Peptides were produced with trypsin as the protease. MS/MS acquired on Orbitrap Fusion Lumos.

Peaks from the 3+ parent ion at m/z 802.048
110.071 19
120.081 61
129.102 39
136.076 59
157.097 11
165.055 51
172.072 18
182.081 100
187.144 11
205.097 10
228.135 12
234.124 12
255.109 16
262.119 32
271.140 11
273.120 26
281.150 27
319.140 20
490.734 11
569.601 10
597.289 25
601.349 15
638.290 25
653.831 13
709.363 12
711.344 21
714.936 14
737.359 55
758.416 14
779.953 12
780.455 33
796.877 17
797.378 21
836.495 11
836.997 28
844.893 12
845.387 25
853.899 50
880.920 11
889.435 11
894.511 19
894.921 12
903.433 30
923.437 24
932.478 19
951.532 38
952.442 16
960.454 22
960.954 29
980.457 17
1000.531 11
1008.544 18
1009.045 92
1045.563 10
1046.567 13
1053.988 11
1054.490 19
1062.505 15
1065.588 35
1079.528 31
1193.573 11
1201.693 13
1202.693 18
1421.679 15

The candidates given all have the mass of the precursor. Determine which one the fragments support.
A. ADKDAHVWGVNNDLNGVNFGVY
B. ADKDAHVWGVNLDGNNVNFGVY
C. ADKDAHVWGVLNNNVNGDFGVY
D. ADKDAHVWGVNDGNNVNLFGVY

B.

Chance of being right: 99%
Peak assignments: 182.08 = y1, 281.15 = y2, 638.29 = b6, 737.36 = b7, 923.44 = b8, 980.46 = b9, 490.73 = b9++, 1079.53 = b10, 1193.57 = b11, 597.29 = b11++, 653.83 = b12++, 1421.68 = b13, 711.34 = b13++, 796.88 = b15++, 853.90 = b16++, 903.43 = b17++, 960.45 = b18++, 1062.51 = b20++, 844.89 = b16-H2O++, 845.39 = b16-NH3++, 894.92 = b17-NH3++, 1053.99 = b20-NH3++, 709.36 = a7, 129.10 = int GV-CO, 157.10 = int GV, 172.07 = int GN, 205.10 = int FG, 228.14 = int NL, 234.12 = int NF-CO, 262.12 = int NF, 271.14 = int GVN, 319.14 = int NFG, 110.07 = Imm-H, 120.08 = Imm-F, 136.08 = Imm-Y, 797.38 = b15++ isotope, 960.95 = b18++ isotope, 1054.49 = b20-NH3++ isotope